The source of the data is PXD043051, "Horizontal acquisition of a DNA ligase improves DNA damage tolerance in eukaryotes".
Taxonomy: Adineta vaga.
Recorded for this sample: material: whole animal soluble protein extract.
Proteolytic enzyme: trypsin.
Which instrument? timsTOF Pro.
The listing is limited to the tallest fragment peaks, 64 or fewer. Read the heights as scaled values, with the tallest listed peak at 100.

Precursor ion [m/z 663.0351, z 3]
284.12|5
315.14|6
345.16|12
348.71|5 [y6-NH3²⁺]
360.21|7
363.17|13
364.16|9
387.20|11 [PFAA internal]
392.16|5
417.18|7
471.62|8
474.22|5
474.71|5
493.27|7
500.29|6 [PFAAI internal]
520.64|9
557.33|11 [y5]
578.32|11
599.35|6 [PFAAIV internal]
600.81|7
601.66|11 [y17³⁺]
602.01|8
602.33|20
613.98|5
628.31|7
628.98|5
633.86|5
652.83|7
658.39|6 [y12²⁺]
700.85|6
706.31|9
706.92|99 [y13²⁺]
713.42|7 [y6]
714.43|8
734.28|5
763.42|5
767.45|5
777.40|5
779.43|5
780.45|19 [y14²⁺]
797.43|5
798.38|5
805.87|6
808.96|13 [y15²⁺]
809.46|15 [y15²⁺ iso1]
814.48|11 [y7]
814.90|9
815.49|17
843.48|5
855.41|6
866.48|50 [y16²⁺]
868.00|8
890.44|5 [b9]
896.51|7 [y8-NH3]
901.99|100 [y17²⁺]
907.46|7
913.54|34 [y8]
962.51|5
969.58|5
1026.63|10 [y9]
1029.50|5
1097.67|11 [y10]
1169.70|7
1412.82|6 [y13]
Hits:
#1 AIAN(+0.98)GFPFAAIVTRPEIAK - 98%
PTMs: deamidation on N4
Calculated monoisotopic mass: 1986.0938 Da
Mass error: -5.2 ppm
Matched intensity: 59%
Cleavages seen: 12 of 18
Precursor neutral mass: 1986.083 Da